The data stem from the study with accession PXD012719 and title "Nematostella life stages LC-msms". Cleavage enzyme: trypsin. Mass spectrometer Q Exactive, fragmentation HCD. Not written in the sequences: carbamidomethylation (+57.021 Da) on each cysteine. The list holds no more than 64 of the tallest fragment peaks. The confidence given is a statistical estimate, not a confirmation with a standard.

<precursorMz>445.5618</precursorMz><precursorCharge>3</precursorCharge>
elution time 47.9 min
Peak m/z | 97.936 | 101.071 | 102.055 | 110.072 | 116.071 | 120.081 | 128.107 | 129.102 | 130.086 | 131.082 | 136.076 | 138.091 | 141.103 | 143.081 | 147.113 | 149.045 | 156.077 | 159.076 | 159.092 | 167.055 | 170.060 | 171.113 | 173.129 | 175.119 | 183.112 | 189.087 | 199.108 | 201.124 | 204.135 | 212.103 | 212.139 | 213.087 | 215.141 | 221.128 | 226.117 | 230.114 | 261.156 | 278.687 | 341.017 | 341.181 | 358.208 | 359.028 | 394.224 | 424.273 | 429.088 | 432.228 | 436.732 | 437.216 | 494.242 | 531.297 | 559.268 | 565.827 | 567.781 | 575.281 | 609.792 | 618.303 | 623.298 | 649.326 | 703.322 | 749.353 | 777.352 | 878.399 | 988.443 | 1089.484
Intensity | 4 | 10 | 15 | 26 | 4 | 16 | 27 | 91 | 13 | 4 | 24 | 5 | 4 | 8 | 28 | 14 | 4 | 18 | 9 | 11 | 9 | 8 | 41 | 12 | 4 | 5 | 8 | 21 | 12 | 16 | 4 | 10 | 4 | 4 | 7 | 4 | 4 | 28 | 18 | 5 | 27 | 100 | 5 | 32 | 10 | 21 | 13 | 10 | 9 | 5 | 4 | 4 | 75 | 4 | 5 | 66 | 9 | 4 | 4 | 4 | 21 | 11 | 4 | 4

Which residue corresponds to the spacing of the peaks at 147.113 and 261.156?
The residue mass of asparagine (N) is 114.043, which matches the gap of 114.043.

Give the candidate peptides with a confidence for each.
VTFDREQTPNK (almost certain, 99%)

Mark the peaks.
147.113 y1, 261.156 y2, 131.082 y2^2, 358.208 y3, 436.732 y7^2, 494.242 y8^2, 567.781 y9^2, 618.303 y10^2, 201.124 b2, 129.102 y1-H2O, 130.086 y1-NH3, 341.181 y3-NH3, 221.128 y4-H2O^2, 559.268 y9-NH3^2, 609.792 y10-NH3^2, 183.112 b2-H2O, 173.129 a2, 101.071 imm Q, 102.055 imm E, 120.081 imm F

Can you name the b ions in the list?
b2.